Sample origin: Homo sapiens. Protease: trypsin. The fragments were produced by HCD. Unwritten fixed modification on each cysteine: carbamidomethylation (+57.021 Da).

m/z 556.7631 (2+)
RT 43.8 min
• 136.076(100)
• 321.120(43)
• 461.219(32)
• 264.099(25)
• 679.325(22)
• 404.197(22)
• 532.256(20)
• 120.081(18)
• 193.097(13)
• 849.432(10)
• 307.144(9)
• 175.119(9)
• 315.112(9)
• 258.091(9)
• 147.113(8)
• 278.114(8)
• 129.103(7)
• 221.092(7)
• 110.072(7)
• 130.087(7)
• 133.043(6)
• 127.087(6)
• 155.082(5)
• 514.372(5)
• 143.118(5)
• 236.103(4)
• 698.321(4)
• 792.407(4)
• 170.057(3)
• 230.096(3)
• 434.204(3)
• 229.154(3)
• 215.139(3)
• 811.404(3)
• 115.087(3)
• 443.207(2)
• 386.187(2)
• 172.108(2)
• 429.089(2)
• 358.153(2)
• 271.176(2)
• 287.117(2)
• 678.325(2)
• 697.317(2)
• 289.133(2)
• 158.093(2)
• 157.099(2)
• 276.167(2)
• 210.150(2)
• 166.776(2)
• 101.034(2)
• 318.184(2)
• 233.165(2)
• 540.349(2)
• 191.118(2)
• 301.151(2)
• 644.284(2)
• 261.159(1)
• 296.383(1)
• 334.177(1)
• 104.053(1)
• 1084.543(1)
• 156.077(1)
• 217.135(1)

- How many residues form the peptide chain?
  Residue count: 10.

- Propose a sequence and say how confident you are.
  [Carbamyl]-GYGLFAGPCK
Confidence in the match: high

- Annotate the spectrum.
  101.034 (b1), 120.081 (imm(F)), 127.087 (internal GP-CO), 129.103 (y1-H2O), 130.087 (y1-NH3), 133.043 (imm(C(cam))), 136.076 (imm(Y)), 147.113 (y1), 155.082 (internal GP), 193.097 (internal YG-CO), 221.092 (internal YG), 230.096 (internal PC-CO), 233.165 (internal LF-CO), 236.103 (a2), 258.091 (internal PC), 261.159 (internal LF), 264.099 (b2), 289.133 (y2-H2O), 307.144 (y2), 315.112 (internal GPC), 318.184 (internal GLF), 321.120 (b3), 334.177 (internal YGL), 386.187 (y3-H2O), 404.197 (y3), 434.204 (b4), 443.207 (y4-H2O), 461.219 (y4), 532.256 (y5), 679.325 (y6), 792.407 (y7), 849.432 (y8)

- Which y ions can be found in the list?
  y1, y2, y3, y4, y5, y6, y7 and y8.

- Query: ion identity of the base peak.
  m/z 136.076 is due to imm(Y), that is, the immonium ion of tyrosine.